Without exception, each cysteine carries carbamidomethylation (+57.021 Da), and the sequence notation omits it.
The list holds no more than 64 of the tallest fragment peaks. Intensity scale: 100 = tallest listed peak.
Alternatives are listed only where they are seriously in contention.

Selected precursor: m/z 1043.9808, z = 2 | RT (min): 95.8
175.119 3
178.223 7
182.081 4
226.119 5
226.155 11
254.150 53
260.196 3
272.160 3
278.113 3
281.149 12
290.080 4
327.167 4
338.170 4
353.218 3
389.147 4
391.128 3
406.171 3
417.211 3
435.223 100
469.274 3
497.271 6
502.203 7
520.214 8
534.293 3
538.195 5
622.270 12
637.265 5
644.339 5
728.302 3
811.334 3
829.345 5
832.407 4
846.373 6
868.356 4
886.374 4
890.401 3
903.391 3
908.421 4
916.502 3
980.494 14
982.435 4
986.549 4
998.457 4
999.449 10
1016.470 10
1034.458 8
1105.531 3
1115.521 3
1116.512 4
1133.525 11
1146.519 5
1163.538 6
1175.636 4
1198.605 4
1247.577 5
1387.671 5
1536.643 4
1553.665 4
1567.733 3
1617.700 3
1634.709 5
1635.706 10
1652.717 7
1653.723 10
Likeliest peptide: QNYNPQTGIFTCEVPGVY
Estimated probability: 99%
Precursor mass error: +0.2 ppm
Share of listed intensity explained: 73%
Bond coverage: 11 of 17
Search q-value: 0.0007
Taxon: Homo sapiens
Precursor neutral mass: 2085.947 Da
Order taken from the database: Q1-Y3, P5-T7, T11-E13
Matched peaks: y(1) at 182.081; internal PQ at 226.119; internal VPG at 254.150; internal TGI at 272.160; internal NY at 278.113; y(2) at 281.149; internal CE at 290.080; internal PQT at 327.167; y(3) at 338.170; internal VPGV at 353.218; b(3)-NH3 at 389.147; internal TCE at 391.128; b(3) at 406.171; y(4)-H2O at 417.211; y(4) at 435.223; internal PQTGI at 497.271; b(4)-H2O at 502.203; b(4) at 520.214; y(5) at 534.293; internal FTCE at 538.195; internal PQTGIF at 644.339; b(6)-NH3 at 728.302; b(7)-NH3 at 829.345; b(7) at 846.373; b(8)-NH3 at 886.374; b(8) at 903.391; b(9)-H2O at 998.457; b(9)-NH3 at 999.449; b(9) at 1016.470; b(10)-NH3 at 1146.519; b(10) at 1163.538; b(11)-NH3 at 1247.577; b(13)-NH3 at 1536.643; b(13) at 1553.665; y(14) at 1567.733; b(14)-H2O at 1634.709; b(14)-NH3 at 1635.706; b(14) at 1652.717; b(14) M+1 at 1653.723

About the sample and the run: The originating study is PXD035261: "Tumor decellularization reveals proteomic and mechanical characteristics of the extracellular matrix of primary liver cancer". Taxonomy: Homo sapiens. Digestion protease: trypsin. Fragmentation was carried out by HCD, with Orbitrap Fusion Lumos as the instrument.